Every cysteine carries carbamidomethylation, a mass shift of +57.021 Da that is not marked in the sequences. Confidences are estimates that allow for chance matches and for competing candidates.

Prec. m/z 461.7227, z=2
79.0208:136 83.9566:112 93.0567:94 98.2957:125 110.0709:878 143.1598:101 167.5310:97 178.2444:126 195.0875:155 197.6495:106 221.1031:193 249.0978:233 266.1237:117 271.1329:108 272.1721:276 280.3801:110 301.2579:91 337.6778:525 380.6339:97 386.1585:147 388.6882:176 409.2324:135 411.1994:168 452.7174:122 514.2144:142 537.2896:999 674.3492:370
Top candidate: (-17.03)-QHHGAHPR - 99%
Modifications: cyclisation to pyroglutamate on the N-terminus
Calculated mass: 921.4318 Da
Mass error: -1.0 ppm
Explained intensity: 72%
Cleavages seen: 4 of 7
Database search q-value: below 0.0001
Precursor neutral mass: 921.431 Da
Explained peaks: y2 272.1721, y3 409.2324, y5 537.2896, y6 674.3492, y6^2 337.6778, b2 249.0978, b3 386.1585, b5 514.2144, a2 221.1031, p-18^2 452.7174, internal HG 195.0875, internal HGA 266.1237, imm(H) 110.0709

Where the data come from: Sample from Prevotella intermedia ATCC 25611 = DSM 20706. Recorded for this sample: strain: ATCC 25611; medium: brain-heart infusion and tryptic soy broth with hemin, vitamin K and cysteine; time: 24 h growth. Peptides were generated by digestion with trypsin. Note that the instrument was Orbitrap Fusion Lumos.